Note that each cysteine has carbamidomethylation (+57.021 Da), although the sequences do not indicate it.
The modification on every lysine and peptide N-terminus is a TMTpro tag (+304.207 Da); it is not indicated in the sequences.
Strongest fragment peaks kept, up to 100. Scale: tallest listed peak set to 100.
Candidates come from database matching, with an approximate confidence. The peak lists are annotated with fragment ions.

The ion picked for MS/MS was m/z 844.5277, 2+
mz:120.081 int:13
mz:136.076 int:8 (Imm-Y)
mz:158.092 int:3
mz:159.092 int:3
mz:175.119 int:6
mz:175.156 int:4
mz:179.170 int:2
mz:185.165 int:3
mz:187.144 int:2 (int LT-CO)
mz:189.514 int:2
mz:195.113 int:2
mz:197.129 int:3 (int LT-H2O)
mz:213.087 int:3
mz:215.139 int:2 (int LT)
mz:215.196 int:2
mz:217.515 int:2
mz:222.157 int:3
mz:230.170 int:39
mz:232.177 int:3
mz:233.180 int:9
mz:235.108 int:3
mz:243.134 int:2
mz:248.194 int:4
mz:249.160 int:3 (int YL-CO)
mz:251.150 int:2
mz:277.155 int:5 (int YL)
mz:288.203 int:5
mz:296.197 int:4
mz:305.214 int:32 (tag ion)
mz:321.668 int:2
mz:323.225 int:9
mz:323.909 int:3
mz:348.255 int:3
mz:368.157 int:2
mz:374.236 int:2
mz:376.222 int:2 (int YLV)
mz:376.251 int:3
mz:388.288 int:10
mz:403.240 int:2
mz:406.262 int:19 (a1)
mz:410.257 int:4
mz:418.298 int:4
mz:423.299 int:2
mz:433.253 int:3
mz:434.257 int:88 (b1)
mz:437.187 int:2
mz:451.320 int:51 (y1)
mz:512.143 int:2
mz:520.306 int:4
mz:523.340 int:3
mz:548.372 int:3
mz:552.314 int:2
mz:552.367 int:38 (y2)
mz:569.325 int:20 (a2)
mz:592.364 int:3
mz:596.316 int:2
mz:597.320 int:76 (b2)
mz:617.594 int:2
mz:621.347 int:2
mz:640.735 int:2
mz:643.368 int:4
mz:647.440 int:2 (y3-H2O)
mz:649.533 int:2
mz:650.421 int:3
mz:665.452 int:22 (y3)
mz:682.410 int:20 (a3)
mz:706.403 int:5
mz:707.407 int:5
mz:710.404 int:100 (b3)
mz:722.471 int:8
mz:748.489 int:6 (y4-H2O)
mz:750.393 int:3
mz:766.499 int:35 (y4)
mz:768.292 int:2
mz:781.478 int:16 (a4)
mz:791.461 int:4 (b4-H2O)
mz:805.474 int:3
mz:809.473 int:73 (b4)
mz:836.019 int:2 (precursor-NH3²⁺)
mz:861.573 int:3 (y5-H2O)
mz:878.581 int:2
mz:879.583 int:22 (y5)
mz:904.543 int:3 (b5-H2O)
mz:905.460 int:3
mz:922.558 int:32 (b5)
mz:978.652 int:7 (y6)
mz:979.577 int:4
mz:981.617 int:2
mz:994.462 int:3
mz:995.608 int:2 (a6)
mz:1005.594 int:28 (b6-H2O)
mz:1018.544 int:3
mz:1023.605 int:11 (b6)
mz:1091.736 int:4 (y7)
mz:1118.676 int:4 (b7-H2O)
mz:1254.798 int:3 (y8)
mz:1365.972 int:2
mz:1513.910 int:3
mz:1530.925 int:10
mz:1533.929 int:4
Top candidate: EYLVLTLTK - 0.99
Elemental formula: C67[13C]14H136N12[15N]4O21 | Error: -0.5 ppm | Intensity explained: 74% | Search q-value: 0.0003 | Taxon: Rattus norvegicus | Neutral mass: 1687.041 Da | Order not shown by the fragments: none

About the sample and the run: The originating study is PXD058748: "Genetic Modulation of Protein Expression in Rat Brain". The sample was taken from Rattus norvegicus. Sample details: material: whole brain. The protease here was trypsin. Tandem mass spectra were obtained on Orbitrap Fusion by means of HCD fragmentation.